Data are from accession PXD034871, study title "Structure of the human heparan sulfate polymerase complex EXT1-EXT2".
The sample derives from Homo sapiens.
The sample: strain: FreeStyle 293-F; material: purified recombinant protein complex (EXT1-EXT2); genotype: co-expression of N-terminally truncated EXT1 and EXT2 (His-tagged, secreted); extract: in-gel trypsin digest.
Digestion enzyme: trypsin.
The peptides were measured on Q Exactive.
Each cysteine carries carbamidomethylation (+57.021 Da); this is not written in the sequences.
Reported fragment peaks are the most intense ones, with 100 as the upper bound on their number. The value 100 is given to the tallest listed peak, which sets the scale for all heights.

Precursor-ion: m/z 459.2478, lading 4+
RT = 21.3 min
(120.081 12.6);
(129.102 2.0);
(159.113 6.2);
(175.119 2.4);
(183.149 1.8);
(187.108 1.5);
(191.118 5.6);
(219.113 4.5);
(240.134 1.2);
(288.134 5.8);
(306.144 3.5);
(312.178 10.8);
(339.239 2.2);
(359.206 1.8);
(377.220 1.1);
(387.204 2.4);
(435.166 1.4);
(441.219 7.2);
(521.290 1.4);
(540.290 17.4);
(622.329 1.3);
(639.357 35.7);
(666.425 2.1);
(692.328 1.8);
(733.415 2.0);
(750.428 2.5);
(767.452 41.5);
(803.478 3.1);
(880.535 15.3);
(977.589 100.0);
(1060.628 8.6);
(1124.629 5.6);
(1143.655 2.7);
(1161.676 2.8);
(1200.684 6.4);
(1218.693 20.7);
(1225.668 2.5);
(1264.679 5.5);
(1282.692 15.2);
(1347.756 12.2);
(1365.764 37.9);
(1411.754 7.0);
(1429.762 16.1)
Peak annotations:
* 175.119 = y1
* 312.178 = y2
* 441.219 = y3
* 540.290 = y4
* 639.357 = y5
* 767.452 = y6
* 880.535 = y7
* 977.589 = y8
* 1124.629 = y9
* 1225.668 = y10
* 1282.692 = y11
* 1429.762 = y12
* 219.113 = b2
* 306.144 = b3
* 622.329 = y5-NH3
* 750.428 = y6-NH3
* 1060.628 = y9-CH4SO
* 1161.676 = y10-CH4SO
* 1218.693 = y11-CH4SO
* 1264.679 = y11-H2O
* 1365.764 = y12-CH4SO
* 1411.754 = y12-H2O
* 288.134 = b3-H2O
* 387.204 = b4-H2O
* 191.118 = a2
* 159.113 = internal SV-CO
* 187.108 = internal SV
* 339.239 = internal PLK
* 120.081 = immonium F
Peptide: FASVFGTM(+15.99)PLKVVEHR
Match confidence: 99%
Molecular formula: C84H132N22O22S
Monoisotopic mass: 1832.9607 Da
Precursor error: +0.7 ppm
Share of listed intensity explained: 91%
Bond coverage: 14 of 15
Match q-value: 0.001
Protein: Exostosin-2 (EXT2, Q93063)
Protein positions: 680-695
Measured neutral mass: 1832.962 Da
Order not fixed by the main ion series: F1-A2